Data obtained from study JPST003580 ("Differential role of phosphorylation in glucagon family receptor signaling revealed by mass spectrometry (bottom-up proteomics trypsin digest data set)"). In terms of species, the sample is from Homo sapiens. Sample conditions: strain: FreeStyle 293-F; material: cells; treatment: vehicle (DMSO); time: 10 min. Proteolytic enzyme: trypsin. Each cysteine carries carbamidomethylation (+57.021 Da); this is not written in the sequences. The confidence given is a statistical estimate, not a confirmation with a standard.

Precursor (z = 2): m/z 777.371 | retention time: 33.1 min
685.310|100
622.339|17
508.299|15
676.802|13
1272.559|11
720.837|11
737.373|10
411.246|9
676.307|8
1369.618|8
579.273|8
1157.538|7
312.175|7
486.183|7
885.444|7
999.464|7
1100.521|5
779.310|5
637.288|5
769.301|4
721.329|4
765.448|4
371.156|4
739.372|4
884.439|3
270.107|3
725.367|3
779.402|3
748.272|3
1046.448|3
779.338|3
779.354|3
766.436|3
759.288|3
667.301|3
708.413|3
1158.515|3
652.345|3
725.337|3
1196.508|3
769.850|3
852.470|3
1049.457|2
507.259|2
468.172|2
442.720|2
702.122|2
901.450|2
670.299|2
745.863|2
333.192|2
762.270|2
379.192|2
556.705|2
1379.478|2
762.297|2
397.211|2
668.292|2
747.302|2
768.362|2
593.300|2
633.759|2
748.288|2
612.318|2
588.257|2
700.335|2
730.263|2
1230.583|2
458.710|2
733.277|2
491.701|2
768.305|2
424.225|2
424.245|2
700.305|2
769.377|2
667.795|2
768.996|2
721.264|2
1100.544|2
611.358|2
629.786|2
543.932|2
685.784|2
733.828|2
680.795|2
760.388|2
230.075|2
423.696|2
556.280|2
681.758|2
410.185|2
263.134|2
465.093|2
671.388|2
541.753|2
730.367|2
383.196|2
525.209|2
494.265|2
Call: LAPDGTDFDNPVHR (confident, 99%)
Formula: C67H100N20O23; Theoretical neutral mass: 1552.7270 Da; Explained intensity: 60%; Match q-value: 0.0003; From protein: Myosin phosphatase Rho-interacting protein (MPRIP, Q6WCQ1); Residues: 52-65; Organism: Homo sapiens; Neutral mass: 1552.727 Da; Peptide ends: one end was not made by the enzyme; Order not shown by the fragments: H13-R14
Peak labels:
internal-PDG	270.107
y2	312.175
internal-PDGT	371.156
b4-H2O	379.192
b4	397.211
y3	411.246
y7^2	442.720
internal-PDGTD	486.183
y4	508.299
y9-H2O^2	541.753
y10^2	579.273
y5	622.339
b7	670.299
y12-H2O^2	676.307
y12-NH3^2	676.802
y12^2	685.310
y13^2	720.837
y6	737.373
precursor-H2O^2	768.362
y7	884.439
y8	999.464
b10	1046.448
y9	1100.521
y10	1157.538
y11	1272.559
y12	1369.618